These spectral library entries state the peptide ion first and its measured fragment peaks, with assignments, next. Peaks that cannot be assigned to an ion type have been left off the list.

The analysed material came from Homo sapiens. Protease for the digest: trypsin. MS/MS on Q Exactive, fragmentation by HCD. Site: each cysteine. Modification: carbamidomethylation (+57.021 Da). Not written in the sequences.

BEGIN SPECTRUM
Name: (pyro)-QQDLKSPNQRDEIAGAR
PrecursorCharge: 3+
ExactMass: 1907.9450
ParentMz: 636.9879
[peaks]
> 129.066,467 [int AG]
> 175.119,791 [y1]
> 240.097,939 [b2]
> 242.186,487 [int LK]
> 355.124,2994 [b3]
> 374.215,283 [y4]
> 440.213,601 [a4]
> 468.207,411 [b4]
> 487.299,412 [y5]
> 518.947,832 [y14+++]
> 605.299,282 [y11-NH3++]
> 613.813,5251 [y11++]
> 616.342,348 [y6]
> 630.984,645 [parent-H2O+++]
> 631.316,818 [parent-NH3+++]
> 647.314,309 [b11++]
> 648.324,560 [y12-H2O++]
> 648.821,680 [y12-NH3++]
> 657.329,10000 [y12++]
> 683.334,662 [b6]
> 712.866,600 [y13-NH3++]
> 721.376,4754 [y13++]
> 731.366,291 [y7]
> 777.919,606 [y14++]
> 835.432,985 [y15++]
END SPECTRUM
Estimated confidence: very strong

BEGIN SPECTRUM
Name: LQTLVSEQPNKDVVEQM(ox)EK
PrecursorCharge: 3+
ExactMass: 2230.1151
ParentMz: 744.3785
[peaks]
> 101.071,1710 [Q immonium]
> 129.102,2346 [y1-H2O]
> 187.144,2203 [int TL-CO]
> 212.103,1512 [int PN]
> 215.139,3335 [int TL]
> 225.123,3894 [b2-NH3]
> 242.149,10000 [b2]
> 314.207,1230 [int TLV]
> 325.186,3027 [b3-H2O]
> 340.197,1483 [int PNK]
> 343.197,3496 [b3]
> 345.139,1542 [int SEQ]
> 423.190,1735 [y3]
> 551.248,1558 [y4]
> 616.292,1283 [y5-CH4SO]
> 666.825,2769 [y11++]
> 680.289,2734 [y5]
> 715.360,1362 [y6-CH4SO]
> 721.849,1302 [y12-H2O++]
> 722.344,2710 [y12-NH3++]
> 779.358,2520 [y6]
> 806.891,2603 [y14-CH4SO++]
> 838.891,4888 [y14++]
> 856.426,2554 [y15-CH4SO++]
> 878.426,1555 [y7]
> 888.425,4543 [y15++]
> 912.969,1587 [y16-CH4SO++]
> 944.968,2156 [y16++]
> 963.492,5010 [y17-CH4SO++]
> 993.452,1930 [y8]
> 995.490,6284 [y17++]
> 1268.645,3794 [y11-CH4SO]
> 1332.643,5493 [y11]
END SPECTRUM
Estimated confidence: very strong

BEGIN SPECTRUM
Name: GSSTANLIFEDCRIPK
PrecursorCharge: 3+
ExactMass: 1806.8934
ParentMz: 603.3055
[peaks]
> 117.066,2668 [a2]
> 120.081,1647 [F immonium]
> 129.102,1249 [y1-H2O]
> 145.061,3040 [b2]
> 161.092,840 [int ST-CO]
> 171.076,1538 [int ST-H2O]
> 186.087,2042 [int AN]
> 189.087,888 [int ST]
> 200.139,1549 [int NL-CO]
> 214.082,1609 [b3-H2O]
> 226.155,778 [y2-H2O]
> 228.134,1251 [int NL]
> 244.165,4578 [y2]
> 287.135,1305 [int TAN]
> 299.171,1748 [int ANL]
> 337.194,1263 [y5++]
> 341.217,761 [int NLI]
> 400.219,819 [int TANL]
> 532.762,3081 [y8++]
> 589.304,3159 [y9++]
> 645.846,1838 [y10++]
> 673.380,3516 [y5]
> 702.867,3252 [y11++]
> 738.385,3508 [y12++]
> 788.406,1965 [y6]
> 832.424,1735 [y14++]
> 917.448,3088 [y7]
> 1046.505,770 [y8-H2O]
> 1047.501,916 [y8-H2O 13C]
> 1064.517,10000 [y8]
> 1177.600,3391 [y9]
END SPECTRUM
Estimated confidence: very strong